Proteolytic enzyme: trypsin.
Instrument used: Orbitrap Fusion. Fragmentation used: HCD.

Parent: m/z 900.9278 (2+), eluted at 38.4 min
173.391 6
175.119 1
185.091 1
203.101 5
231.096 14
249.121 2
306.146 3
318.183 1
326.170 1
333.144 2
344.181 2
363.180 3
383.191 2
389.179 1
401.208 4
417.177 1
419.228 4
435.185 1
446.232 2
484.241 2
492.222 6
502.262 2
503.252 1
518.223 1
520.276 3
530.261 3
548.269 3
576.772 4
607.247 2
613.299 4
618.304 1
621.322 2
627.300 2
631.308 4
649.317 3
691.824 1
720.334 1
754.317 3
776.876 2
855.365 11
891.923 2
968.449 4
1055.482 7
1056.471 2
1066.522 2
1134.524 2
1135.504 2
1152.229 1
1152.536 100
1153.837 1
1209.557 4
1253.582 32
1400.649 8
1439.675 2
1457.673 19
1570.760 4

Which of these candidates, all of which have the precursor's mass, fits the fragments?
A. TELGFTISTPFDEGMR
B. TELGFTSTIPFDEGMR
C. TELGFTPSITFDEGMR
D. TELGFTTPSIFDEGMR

Answer: C, TELGFTPSITFDEGMR.

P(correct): 99%
Fragment assignments: 1152.536 y(10); 1253.582 y(11); 1457.673 y(13); 231.096 b(2); 855.365 y(7); 1400.649 y(12); 1055.482 y(9); 492.222 y(4); 203.101 a(2); 576.772 y(10)^2; 1570.760 y(14); 968.449 y(8); 419.228 int LGFT; 631.308 b(6)-H2O; 363.180 y(3); 649.317 b(6); 548.269 b(5); 520.276 a(5); 306.146 int GFT; 754.317 y(6); 530.261 b(5)-H2O; 776.876 y(14)-H2O^2; 344.181 b(3); 1134.524 y(10)-H2O; 891.923 precursor-H2O^2; 1135.504 y(10)-NH3; 249.121 int FT; 621.322 a(6); 383.191 b(4)-H2O; 607.247 y(5); 1439.675 y(13)-H2O; 627.300 y(11)^2; 326.170 b(3)-H2O; 720.334 y(13)-H2O^2; 318.183 int LGF; 185.091 int PS; 691.824 y(12)-H2O^2; 175.119 y(1)